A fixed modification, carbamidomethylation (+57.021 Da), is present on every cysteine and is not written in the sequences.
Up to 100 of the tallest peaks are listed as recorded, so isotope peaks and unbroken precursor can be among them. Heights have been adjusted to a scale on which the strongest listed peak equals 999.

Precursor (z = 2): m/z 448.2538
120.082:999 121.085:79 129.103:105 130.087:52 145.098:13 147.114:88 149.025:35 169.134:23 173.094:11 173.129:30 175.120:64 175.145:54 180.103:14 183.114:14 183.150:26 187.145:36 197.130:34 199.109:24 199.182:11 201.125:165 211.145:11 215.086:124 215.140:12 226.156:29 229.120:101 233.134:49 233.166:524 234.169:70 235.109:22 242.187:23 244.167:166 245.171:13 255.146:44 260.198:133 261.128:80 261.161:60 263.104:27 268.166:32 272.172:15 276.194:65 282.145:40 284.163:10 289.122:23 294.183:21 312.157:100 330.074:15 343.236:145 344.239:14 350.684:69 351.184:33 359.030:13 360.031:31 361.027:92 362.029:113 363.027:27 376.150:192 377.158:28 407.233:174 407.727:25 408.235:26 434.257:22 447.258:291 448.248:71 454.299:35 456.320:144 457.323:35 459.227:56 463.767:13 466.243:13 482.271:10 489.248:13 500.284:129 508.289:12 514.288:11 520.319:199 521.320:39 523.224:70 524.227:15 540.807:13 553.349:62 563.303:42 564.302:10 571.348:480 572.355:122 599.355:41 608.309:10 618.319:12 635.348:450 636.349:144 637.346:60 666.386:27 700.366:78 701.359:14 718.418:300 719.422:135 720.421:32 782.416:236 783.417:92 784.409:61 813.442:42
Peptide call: LFDIM[+15.9949]LK (prob. 99%)
Precursor error: +5.1 ppm; Share of listed intensity explained: 65%; Measured neutral mass: 894.493 Da; Residues whose order the peaks leave open: none
Identified fragments: immonium F = 120.082 | immonium F isotope = 121.085 | y1-H2O = 129.103 | y1-NH3 = 130.087 | y1 = 147.114 | int(DI-CO) = 201.125 | int(DI) = 229.120 | int(IM[+15.9949]-CO) = 233.134 | a2 = 233.166 | a2 isotope = 234.169 | int(FD-CO) = 235.109 | y2-H2O = 242.187 | y2 = 260.198 | int(IM[+15.9949]) = 261.128 | b2 = 261.161 | int(FD) = 263.104 | y3-CH4SO = 343.236 | y3-CH4SO isotope = 344.239 | y3 = 407.233 | y3 isotope = 408.235 | y4-CH4SO = 456.320 | y4-CH4SO isotope = 457.323 | y4 = 520.319 | y4 isotope = 521.320 | int(FDIM[+15.9949]) = 523.224 | int(FDIM[+15.9949]) isotope = 524.227 | y5-CH4SO = 571.348 | y5-CH4SO isotope = 572.355 | y5-NH3 = 618.319 | y5 = 635.348 | y5 isotope = 636.349 | y6-CH4SO = 718.418 | y6-CH4SO isotope = 719.422 | y6-CH4SO 2nd isotope = 720.421 | y6 = 782.416 | y6 isotope = 783.417

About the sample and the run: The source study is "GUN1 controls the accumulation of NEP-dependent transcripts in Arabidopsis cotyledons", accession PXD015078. Origin (species): Arabidopsis thaliana. Experimental condition: strain: Col-0; genotype: wild type; material: seedlings (cotyledons); treatment: lincomycin; time: 6 days after sowing; extract: soluble protein fraction. Proteolysis was carried out with trypsin. Instrument | Q Exactive.